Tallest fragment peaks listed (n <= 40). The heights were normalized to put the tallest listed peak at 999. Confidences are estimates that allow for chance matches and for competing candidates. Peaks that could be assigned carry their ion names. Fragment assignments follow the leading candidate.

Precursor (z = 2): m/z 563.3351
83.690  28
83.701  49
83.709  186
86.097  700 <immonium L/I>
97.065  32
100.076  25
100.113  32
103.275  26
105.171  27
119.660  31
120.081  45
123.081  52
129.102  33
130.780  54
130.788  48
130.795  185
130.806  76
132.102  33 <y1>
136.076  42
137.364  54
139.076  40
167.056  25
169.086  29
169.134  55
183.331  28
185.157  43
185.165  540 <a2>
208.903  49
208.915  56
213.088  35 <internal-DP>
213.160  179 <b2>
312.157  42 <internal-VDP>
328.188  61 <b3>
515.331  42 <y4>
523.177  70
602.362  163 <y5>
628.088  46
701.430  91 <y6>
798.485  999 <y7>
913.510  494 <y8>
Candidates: {"IVDPVSNLRL": "firm"}
Mods: none
Elemental formula: C50H88N14O15
Calculated mass: 1124.6554 Da
Precursor mass error: +0.3 ppm
Share of listed intensity explained: 70%
Bonds covered: 6 of 9
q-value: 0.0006
Protein match: Desmoplakin (DSP, P15924)
Taxon: Homo sapiens
Observed mass: 1124.656 Da
Residues the ladder does not order: I1-V2, N7-R9

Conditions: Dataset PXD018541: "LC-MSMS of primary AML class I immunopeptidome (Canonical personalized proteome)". The specimen is from Homo sapiens. About 98 million thawed leukemic blasts were snap-frozen. MHC class I peptides were immunopurified and analysed by label-free LC-MS/MS on a Q Exactive HF, mostly in two technical replicates per sample. Sample conditions: material: leukemic blasts; clinical group: acute myeloid leukemia; extract: MHC class I peptides. There was no protease digestion in this experiment. Mass spectrometer: Q Exactive HF.